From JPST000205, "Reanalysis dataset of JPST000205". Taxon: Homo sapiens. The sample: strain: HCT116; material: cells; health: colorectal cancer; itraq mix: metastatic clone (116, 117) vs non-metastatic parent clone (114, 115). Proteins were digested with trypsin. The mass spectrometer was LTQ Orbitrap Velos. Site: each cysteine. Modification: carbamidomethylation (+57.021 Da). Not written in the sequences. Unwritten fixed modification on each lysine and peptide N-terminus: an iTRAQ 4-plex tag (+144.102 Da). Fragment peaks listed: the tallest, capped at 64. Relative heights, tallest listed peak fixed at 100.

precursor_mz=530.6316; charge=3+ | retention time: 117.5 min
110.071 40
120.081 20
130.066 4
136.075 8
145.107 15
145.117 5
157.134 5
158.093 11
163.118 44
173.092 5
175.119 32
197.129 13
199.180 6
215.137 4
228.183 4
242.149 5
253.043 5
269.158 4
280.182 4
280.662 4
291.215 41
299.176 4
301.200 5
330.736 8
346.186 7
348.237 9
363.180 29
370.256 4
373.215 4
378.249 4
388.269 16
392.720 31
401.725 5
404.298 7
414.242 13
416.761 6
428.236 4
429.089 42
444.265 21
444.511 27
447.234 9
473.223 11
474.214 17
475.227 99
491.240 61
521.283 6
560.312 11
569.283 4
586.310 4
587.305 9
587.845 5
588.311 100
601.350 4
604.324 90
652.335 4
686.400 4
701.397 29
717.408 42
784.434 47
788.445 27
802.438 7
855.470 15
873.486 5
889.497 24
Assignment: SNEILTAIIQGMR (99%)
PTMs: only the fixed ones; Chemical formula: C65[13C]3H120N19[15N]O21S; Backbone bonds with an ion: 10 of 12; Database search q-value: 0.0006; From protein: Importin subunit beta-1 (KPNB1, Q14974); Taxon: Homo sapiens; Precursor neutral mass: 1588.873 Da; Order taken from the database: S1-N2, G11-M12
Fragment assignments:
- 158.093: y1-NH3
- 173.092: int TA
- 175.119: y1
- 242.149: int IQ
- 346.186: b2
- 363.180: y3
- 447.234: a3
- 474.214: y4-NH3
- 475.227: b3
- 491.240: y4
- 560.312: a4
- 588.311: b4
- 604.324: y5
- 701.397: b5
- 717.408: y6
- 784.434: b6-H2O
- 788.445: y7
- 802.438: b6
- 855.470: b7-H2O
- 873.486: b7
- 889.497: y8